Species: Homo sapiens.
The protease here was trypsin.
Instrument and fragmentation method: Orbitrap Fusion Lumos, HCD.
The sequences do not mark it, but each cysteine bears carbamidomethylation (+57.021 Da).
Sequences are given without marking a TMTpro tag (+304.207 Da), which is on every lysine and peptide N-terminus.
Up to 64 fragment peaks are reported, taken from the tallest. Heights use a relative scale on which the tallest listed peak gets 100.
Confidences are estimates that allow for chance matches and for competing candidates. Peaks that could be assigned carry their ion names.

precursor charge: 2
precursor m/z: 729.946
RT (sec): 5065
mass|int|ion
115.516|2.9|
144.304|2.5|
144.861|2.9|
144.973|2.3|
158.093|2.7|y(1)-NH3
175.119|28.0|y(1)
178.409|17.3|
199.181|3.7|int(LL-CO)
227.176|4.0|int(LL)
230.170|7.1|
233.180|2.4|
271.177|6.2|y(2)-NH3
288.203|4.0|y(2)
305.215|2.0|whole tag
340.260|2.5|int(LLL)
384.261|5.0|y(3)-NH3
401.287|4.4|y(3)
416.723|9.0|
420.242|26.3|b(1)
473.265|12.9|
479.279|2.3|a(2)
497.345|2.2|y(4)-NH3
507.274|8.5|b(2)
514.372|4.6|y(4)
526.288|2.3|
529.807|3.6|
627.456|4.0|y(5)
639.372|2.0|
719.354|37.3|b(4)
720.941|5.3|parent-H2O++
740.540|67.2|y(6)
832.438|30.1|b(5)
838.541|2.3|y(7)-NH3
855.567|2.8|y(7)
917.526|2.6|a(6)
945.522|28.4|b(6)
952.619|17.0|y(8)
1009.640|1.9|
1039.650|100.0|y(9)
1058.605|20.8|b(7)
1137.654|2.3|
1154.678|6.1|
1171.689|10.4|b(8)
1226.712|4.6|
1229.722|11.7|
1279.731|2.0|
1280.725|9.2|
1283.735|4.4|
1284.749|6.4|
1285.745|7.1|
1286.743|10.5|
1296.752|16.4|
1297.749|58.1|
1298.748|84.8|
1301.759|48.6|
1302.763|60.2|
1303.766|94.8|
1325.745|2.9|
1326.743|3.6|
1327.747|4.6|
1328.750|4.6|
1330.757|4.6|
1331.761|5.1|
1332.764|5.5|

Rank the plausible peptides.
* DSPDLLLLLR	99%

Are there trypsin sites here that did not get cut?
It has none.

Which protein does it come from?
Negative elongation factor B (NELFB, Q8WX92), residues 334 to 343.

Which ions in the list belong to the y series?
y1, y2, y3, y4, y5, y6, y7, y8 and y9.

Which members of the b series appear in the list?
b1, b2, b4, b5, b6, b7 and b8.